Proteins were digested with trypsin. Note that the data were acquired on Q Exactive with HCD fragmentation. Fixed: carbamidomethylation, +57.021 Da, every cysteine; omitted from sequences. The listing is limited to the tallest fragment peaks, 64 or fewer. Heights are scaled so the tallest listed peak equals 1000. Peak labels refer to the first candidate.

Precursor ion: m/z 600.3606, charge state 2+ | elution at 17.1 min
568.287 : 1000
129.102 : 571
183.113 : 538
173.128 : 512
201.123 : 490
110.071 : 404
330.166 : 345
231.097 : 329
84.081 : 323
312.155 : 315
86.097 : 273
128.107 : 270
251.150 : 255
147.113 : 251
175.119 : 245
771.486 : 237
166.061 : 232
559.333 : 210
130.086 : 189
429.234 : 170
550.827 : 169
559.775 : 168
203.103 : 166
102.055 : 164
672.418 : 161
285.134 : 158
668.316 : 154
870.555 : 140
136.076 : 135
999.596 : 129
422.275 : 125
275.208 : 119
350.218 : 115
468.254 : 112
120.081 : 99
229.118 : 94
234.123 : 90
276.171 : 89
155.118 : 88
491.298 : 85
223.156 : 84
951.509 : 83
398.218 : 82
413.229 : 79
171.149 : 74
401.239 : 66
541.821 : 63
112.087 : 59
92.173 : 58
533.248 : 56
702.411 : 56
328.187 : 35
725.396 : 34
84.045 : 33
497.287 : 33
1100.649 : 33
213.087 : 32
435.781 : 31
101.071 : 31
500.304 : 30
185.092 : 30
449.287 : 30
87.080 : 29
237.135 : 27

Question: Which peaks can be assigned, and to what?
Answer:
- 147.113: y1 +K
- 275.208: y2 +K
- 422.275: y3 +F
- 559.333: y4 +H
- 672.418: y5 +I
- 771.486: y6 +V
- 870.555: y7 +V
- 435.781: y7^2
- 999.596: y8 +E
- 500.304: y8^2
- 1100.649: y9 +T
- 550.827: y9^2
- 201.123: b2 +VT
- 330.166: b3 +E
- 429.234: b4 +V
- 129.102: y1-18
- 130.086: y1-17
- 491.298: y8-18^2
- 541.821: y9-18^2
- 183.113: b2-18
- 312.155: b3-18
- 173.128: a2
- 401.239: a4
- 203.103: int TE-28
- 213.087: int TE-18
- 223.156: int IH-28
- 229.118: int EV
- 231.097: int TE
- 251.150: int IH
- 276.171: int FK
- 285.134: int HF
- 328.187: int EVV
- 350.218: int VIH
- 398.218: int IHF
- 413.229: int HFK
- 449.287: int VVIH
- 497.287: int VIHF
- 84.045: Imm-E-18
- 84.081: Imm-K-17
- 86.097: Imm-L/I
- 102.055: Imm-E
- 110.071: Imm-H
- 120.081: Imm-F

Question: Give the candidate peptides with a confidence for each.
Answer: VTEVVIHFKK (prob. 99%)